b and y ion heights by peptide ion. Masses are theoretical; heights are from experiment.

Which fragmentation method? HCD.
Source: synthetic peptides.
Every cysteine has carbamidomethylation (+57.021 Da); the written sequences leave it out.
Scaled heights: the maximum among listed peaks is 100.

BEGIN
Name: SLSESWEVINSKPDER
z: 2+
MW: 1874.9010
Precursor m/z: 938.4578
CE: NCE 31
175.119 [14] [y1+]
201.123 [22] [b2+]
288.155 [8] [b3+]
304.162 [100] [y2+]
417.198 [8] [b4+]
419.188 [2] [y3+]
504.230 [12] [b5+]
516.241 [86] [y4+]
529.285 [4] [y9++]
593.807 [6] [y10++]
644.336 [24] [y5+]
686.846 [12] [y11++]
690.309 [6] [b6+]
730.362 [22] [y12++]
731.368 [34] [y6+]
794.884 [10] [y13++]
819.352 [16] [b7+]
838.400 [30] [y14++]
845.411 [82] [y7+]
918.420 [16] [b8+]
958.495 [96] [y8+]
1031.504 [4] [b9+]
1057.564 [72] [y9+]
1186.606 [60] [y10+]
1372.686 [28] [y11+]
1459.718 [16] [y12+]
1572.754 [8] [b14+]
END

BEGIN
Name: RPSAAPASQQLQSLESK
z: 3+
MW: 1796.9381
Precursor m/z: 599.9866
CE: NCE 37
147.113 [7] [y1+]
234.145 [30] [y2+]
254.161 [1] [b2+]
290.664 [22] [b6++]
326.182 [7] [b7++]
346.185 [2] [y6++]
363.187 [13] [y3+]
369.698 [7] [b8++]
412.230 [10] [b4+]
433.728 [3] [b9++]
476.271 [9] [y4+]
483.267 [100] [b5+]
497.757 [5] [b10++]
554.299 [3] [b11++]
563.304 [28] [y5+]
580.320 [3] [b6+]
651.357 [52] [b7+]
691.362 [18] [y6+]
738.389 [20] [b8+]
804.446 [20] [y7+]
821.426 [1] [y16++]
866.448 [15] [b9+]
932.505 [7] [y8+]
994.506 [8] [b10+]
1107.591 [2] [b11+]
1147.595 [1] [y10+]
END

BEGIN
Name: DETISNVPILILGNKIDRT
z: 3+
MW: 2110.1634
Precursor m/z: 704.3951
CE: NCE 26
120.066 [2] [y1+]
245.077 [18] [b2+]
276.167 [1] [y2+]
346.124 [22] [b3+]
459.209 [4] [b4+]
546.241 [2] [b5+]
676.917 [34] [y12++]
726.451 [9] [y13++]
759.352 [2] [b7+]
783.472 [19] [y14++]
803.437 [3] [y7+]
826.988 [100] [y15++]
883.530 [28] [y16++]
916.521 [3] [y8+]
934.054 [22] [y17++]
1029.605 [2] [y9+]
1352.826 [3] [y12+]
END

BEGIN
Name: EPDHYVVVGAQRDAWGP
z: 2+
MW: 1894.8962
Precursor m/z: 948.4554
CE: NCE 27
479.188 [6] [b4+]
642.252 [9] [b5+]
701.337 [6] [y6+]
741.320 [6] [b6+]
777.894 [10] [y14++]
840.389 [10] [b7+]
862.413 [8] [b15++]
883.934 [6] [y16++]
890.924 [9] [b16++]
939.457 [100] [b8+]
957.454 [27] [y9+]
1056.522 [20] [y10+]
1155.591 [23] [y11+]
1254.659 [19] [y12+]
1417.722 [10] [y13+]
END

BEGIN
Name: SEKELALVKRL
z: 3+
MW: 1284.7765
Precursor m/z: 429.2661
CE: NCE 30
132.102 [41] [y1+]
173.092 [2] [b3++]
217.082 [23] [b2+]
258.187 [16] [y4++]
288.203 [10] [y2+]
314.729 [20] [y5++]
329.674 [3] [b6++]
345.177 [5] [b3+]
350.247 [13] [y6++]
406.789 [11] [y7++]
416.298 [80] [y3+]
471.311 [28] [y8++]
474.219 [13] [b4+]
499.798 [7] [b9++]
515.366 [100] [y4+]
535.358 [89] [y9++]
577.848 [10] [b10++]
587.304 [13] [b5+]
599.880 [10] [y10++]
628.450 [44] [y5+]
658.341 [33] [b6+]
699.488 [25] [y6+]
771.425 [11] [b7+]
812.572 [15] [y7+]
941.614 [15] [y8+]
END

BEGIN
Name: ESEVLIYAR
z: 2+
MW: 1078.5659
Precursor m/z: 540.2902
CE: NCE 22
175.119 [4] [y1+]
217.082 [9] [b2+]
246.156 [13] [y2+]
318.197 [3] [y5++]
346.124 [18] [b3+]
367.732 [4] [y6++]
409.219 [90] [y3+]
432.253 [3] [y7++]
445.193 [13] [b4+]
475.769 [1] [y8++]
522.303 [84] [y4+]
558.277 [10] [b5+]
635.388 [100] [y5+]
671.361 [4] [b6+]
734.456 [25] [y6+]
863.499 [14] [y7+]
950.531 [2] [y8+]
END

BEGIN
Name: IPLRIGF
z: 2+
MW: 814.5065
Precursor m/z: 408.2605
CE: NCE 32
166.086 [22] [y1+]
211.144 [4] [b2+]
223.108 [3] [y2+]
351.719 [71] [y6++]
480.329 [2] [b4+]
492.293 [21] [y4+]
605.377 [71] [y5+]
702.430 [100] [y6+]
END

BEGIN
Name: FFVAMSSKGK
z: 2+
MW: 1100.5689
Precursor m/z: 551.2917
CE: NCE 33
147.113 [19] [y1+]
204.134 [12] [y2+]
295.144 [100] [b2+]
332.229 [8] [y3+]
394.213 [15] [b3+]
404.223 [5] [y8++]
419.261 [10] [y4+]
465.250 [4] [b4+]
477.758 [3] [y9++]
506.293 [19] [y5+]
637.334 [27] [y6+]
708.371 [52] [y7+]
807.439 [39] [y8+]
954.508 [2] [y9+]
END

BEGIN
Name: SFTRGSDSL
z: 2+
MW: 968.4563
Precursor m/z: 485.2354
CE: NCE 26
132.102 [47] [y1+]
219.134 [35] [y2+]
235.108 [40] [b2+]
336.155 [5] [b3+]
376.172 [8] [b7++]
419.688 [25] [b8++]
441.719 [6] [y8++]
492.257 [9] [b4+]
636.310 [13] [b6+]
735.363 [100] [y7+]
751.337 [67] [b7+]
838.369 [96] [b8+]
END

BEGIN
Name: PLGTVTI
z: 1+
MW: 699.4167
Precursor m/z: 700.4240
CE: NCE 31
132.102 [3] [y1+]
211.144 [45] [b2+]
233.150 [30] [y2+]
268.166 [57] [b3+]
369.213 [100] [b4+]
468.282 [40] [b5+]
569.329 [18] [b6+]
END